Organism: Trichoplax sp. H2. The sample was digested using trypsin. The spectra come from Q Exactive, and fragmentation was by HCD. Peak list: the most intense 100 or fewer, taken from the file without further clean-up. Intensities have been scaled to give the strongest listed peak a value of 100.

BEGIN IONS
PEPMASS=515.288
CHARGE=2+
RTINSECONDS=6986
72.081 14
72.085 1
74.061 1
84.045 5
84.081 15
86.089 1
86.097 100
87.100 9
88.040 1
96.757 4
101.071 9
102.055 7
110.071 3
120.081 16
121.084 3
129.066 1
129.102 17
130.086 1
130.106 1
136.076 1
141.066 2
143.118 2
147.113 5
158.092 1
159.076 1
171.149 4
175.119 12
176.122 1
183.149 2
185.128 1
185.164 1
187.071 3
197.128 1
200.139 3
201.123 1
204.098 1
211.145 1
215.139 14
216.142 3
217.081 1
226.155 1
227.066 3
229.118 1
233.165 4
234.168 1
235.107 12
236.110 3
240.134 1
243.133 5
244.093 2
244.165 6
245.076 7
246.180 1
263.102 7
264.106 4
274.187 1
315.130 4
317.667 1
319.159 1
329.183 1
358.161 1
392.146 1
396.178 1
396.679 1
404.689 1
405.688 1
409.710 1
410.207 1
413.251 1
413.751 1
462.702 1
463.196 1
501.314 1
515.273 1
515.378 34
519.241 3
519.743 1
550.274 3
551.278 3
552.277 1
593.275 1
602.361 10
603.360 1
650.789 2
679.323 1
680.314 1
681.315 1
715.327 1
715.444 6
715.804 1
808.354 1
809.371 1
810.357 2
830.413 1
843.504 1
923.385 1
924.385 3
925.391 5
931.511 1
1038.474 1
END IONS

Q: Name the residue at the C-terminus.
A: The residue is arginine (R).

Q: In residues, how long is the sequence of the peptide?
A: The peptide has 9 residues.

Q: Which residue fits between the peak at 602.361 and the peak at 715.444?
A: Here the gap is 113.083, a match for leucine or isoleucine (L/I) with its residue mass of 113.084.

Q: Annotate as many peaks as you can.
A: 175.119 [y1 +R], 274.187 [y2 +V], 501.314 [y4 +NI], 602.361 [y5 +T], 715.444 [y6 +I], 843.504 [y7 +Q], 187.071 [b2 +AD], 315.130 [b3 +Q], 158.092 [y1-17], 413.251 [y7-18^2], 410.207 [b4-18], 159.076 [a2], 197.128 [internal-IT-18], 215.139 [internal-IT], 244.093 [internal-DQ], 329.183 [internal-ITN], 72.081 [immonium V], 74.061 [immonium T], 84.045 [immonium Q-17], 86.097 [immonium L/I], 88.040 [immonium D], 101.071 [immonium Q], 87.100 [immonium L/I 13C], 176.122 [y1 13C], 216.142 [internal-IT 13C], 413.751 [y7-18^2 13C], 603.360 [y5 13C]

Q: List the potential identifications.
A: ADQITNIVR - 0.99
Probable co-eluting peptide: IEDFIDEESC[+57.0215]KR (3+, m/z 514.24): 243.133 [b2], 358.161 [b3], 550.274 [y4], 679.323 [y5], 923.385 [y7]